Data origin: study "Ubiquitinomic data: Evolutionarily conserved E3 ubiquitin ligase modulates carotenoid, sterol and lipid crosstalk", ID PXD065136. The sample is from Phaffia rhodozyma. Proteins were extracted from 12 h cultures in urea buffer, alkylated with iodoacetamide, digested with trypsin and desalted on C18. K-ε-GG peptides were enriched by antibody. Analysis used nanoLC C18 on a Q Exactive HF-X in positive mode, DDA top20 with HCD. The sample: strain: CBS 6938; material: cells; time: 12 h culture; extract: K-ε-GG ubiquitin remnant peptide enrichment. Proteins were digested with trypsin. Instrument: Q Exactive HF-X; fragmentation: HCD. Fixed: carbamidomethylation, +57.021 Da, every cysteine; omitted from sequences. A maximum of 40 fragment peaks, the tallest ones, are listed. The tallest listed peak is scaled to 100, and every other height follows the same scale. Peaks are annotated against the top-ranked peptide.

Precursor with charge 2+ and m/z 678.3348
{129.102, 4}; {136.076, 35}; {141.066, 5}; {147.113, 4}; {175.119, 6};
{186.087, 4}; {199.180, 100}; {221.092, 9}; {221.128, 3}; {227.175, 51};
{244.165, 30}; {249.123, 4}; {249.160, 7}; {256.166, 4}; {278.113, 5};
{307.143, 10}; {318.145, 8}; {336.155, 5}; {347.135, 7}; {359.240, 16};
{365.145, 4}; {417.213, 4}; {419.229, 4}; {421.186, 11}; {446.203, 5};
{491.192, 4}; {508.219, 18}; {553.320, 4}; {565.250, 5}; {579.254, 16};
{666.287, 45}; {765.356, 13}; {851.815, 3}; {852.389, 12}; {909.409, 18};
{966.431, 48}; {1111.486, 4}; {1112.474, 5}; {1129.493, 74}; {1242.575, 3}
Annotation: 147.113 y1 +K; 307.143 y2 +C; 421.186 y3 +N; 508.219 y4 +S; 579.254 y5 +A; 666.287 y6 +S; 765.356 y7 +V; 852.389 y8 +S; 909.409 y9 +G; 966.431 y10 +G; 1129.493 y11 +Y; 565.250 y11^2; 1242.575 y12 +I; 227.175 b2 +II; 129.102 y1-18; 491.192 y4-17; 446.203 y9-18^2; 1111.486 y11-18; 1112.474 y11-17; 199.180 a2; 221.092 int(YG); 278.113 int(YGG); 365.145 int(YGGS); 136.076 immonium Y
ID: IIYGGSVSASNCK, probability 99%
Modifications: only the fixed ones
Calculated mass: 1354.6551 Da
Share of listed intensity explained: 82%
Bonds covered: 12 of 12
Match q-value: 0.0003
Protein match: Triosephosphate isomerase (A0A0F7SU72)